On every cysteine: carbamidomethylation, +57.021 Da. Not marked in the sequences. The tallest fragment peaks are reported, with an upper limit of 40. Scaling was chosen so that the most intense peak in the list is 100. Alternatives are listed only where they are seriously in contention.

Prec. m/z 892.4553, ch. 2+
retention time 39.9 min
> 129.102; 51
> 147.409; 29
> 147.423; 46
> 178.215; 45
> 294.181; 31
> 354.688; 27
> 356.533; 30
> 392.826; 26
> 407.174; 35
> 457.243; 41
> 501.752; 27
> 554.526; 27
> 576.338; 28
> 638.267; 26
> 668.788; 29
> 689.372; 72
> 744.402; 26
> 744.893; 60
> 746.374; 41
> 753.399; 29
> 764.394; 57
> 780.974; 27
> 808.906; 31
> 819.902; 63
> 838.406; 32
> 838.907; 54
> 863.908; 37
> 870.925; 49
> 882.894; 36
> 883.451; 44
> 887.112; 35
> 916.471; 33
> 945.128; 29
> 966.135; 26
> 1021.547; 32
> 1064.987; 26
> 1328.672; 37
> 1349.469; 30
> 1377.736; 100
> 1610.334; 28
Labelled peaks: 294.181 = y2 +FK, 457.243 = y3 +Y, 1021.547 = y8, 1377.736 = y11 +PMK, 689.372 = y11++, 753.399 = y12++ +Q, 407.174 = b3 +MFQ, 129.102 = y1-H2O, 744.402 = y12-H2O++, 744.893 = y12-NH3++, 883.451 = precursor-H2O++
Top candidate: MFQPMKNLSHIYFK
Reliability: 90%
PTMs: none
Chemical formula: C84H126N20O19S2
Calculated monoisotopic mass: 1782.8950 Da
Precursor mass error: +0.6 ppm
Intensity explained: 34%
Backbone bonds with an ion: 5 of 13
Neutral mass: 1782.896 Da
Residues whose order the peaks leave open: M1-F2, P4-K6, N7-I11, F13-K14

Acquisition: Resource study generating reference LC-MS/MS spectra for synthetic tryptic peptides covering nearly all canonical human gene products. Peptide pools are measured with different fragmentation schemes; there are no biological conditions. Experimental condition: run type: standard. Fragmentation used: HCD. Source: synthetic peptides.